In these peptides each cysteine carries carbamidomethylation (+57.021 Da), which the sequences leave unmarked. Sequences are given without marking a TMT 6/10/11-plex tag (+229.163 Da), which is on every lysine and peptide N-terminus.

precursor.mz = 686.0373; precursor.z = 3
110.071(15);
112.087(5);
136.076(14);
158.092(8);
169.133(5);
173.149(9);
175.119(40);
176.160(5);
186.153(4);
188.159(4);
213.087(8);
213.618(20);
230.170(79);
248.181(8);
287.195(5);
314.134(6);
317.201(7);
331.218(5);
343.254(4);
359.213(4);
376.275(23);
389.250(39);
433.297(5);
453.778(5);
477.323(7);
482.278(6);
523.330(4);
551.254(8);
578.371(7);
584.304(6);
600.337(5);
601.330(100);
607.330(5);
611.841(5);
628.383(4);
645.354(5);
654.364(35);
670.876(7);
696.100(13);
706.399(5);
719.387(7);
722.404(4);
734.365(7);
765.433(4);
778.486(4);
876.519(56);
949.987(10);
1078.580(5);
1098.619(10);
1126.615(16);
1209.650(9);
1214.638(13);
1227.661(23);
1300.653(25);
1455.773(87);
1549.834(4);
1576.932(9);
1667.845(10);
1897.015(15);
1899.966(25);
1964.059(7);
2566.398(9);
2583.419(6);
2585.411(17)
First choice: SKSDSYTLDPDTLR
Confidence in the match: very high, 99%
Explained intensity: 58%; Bonds covered: 9 of 13; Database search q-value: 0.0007; Observed mass: 2055.090 Da; Residues the ladder does not order: K2-D4, P10-D11, T12-L13
Marked peaks: [(601.330, "y5+"), (1455.773, "b9+"), (230.170, "tag ion"), (876.519, "b4+"), (175.119, "y1+"), (389.250, "y3+"), (1227.661, "b7+"), (1126.615, "b6+"), (136.076, "imm Y"), (1667.845, "b11+"), (1098.619, "a6+"), (1209.650, "b7-H2O+"), (213.087, "int DP"), (158.092, "y1-NH3+"), (719.387, "b9-H2O++"), (670.876, "b8++"), (317.201, "b1+"), (482.278, "b5++"), (584.304, "y5-NH3+"), (314.134, "int PDT"), (112.087, "imm R-NH3")]

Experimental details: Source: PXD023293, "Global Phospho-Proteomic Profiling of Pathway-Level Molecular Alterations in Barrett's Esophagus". Origin (species): Homo sapiens. Sample details: material: esophageal biopsy; multiplexed: Barrett's esophagus, paired adjacent normal and non-Barrett's control biopsies. Digestion: trypsin. Which instrument? Q Exactive HF-X. Note that fragments of known charge are reported as if singly charged.